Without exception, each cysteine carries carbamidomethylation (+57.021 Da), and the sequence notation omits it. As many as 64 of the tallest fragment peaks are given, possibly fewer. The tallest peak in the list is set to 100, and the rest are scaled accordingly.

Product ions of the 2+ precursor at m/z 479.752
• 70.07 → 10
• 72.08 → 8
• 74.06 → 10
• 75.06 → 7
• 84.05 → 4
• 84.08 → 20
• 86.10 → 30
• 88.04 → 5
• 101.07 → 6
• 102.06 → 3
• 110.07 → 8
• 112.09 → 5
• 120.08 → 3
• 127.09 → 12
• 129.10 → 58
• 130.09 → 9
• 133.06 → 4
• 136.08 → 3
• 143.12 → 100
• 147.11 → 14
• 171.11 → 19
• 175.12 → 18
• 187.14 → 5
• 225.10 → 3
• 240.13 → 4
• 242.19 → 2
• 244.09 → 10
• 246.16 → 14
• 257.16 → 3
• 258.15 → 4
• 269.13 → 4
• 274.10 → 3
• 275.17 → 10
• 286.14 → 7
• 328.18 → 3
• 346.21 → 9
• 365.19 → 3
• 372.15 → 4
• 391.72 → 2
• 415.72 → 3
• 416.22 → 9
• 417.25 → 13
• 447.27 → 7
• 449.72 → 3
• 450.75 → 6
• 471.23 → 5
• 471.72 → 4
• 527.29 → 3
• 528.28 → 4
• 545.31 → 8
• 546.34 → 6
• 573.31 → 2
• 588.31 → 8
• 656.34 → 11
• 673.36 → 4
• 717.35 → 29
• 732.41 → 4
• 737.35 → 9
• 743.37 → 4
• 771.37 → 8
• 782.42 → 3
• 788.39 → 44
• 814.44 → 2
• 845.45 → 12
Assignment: GIDQQAAQK
Confidence: 99%
Elemental formula: C39H67N13O15 | Matched intensity: 61% | Order not fixed by the main ion series: G1-I2
Identified fragments: 84.05 immonium Q-NH3, 84.08 immonium K-NH3, 86.10 immonium L/I, 88.04 immonium D, 101.07 immonium Q, 129.10 y1-H2O, 130.09 y1-NH3, 143.12 a2, 147.11 y1, 171.11 b2, 244.09 internal DQ, 257.16 y2-H2O, 258.15 a3, 275.17 y2, 286.14 b3, 346.21 y3, 372.15 internal DQQ, 417.25 y4, 528.28 y5-NH3, 545.31 y5, 656.34 y6-NH3, 673.36 y6, 771.37 y7-NH3, 788.39 y7

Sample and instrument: The sample was prepared from Enterobacter cloacae. The sample: strain: ATCC 23355; material: cell lysate; extract: streptavidin enrichment of click-labelled proteins. The protease used was trypsin. For these measurements the instrument was Q Exactive Plus. Where isotope peaks gave a fragment's charge, it was converted to its singly charged m/z.